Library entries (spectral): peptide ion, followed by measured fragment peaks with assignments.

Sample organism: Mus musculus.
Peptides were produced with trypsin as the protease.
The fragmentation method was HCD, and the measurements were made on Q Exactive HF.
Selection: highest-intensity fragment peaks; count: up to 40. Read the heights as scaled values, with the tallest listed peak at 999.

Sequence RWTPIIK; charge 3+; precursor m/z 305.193
112.09|130 [imm. R-NH3];
120.08|190;
129.10|419 [y1-H2O+];
130.07|999;
130.09|293 [y1-NH3+];
132.08|77;
147.11|578 [y1+];
157.11|91;
158.10|59;
183.15|351 [internal PI-CO];
184.12|112;
186.09|199;
186.11|245;
188.11|43;
199.18|127;
208.62|87;
211.14|475 [internal PI];
213.64|57;
214.13|47;
226.13|45;
231.16|103;
234.15|46;
235.67|366 [y4++];
242.19|69 [y2-H2O+];
260.20|523 [y2+];
271.15|84 [b4++];
287.18|136;
298.17|52;
315.19|155 [a2+];
324.23|72 [internal PII];
343.19|284 [b2+];
372.22|48;
373.28|167 [y3+];
399.22|49;
400.21|352;
416.24|111 [a3+];
426.23|58 [b3-H2O+];
444.24|375 [b3+];
470.33|297 [y4+];
507.31|51
Assignment confidence: high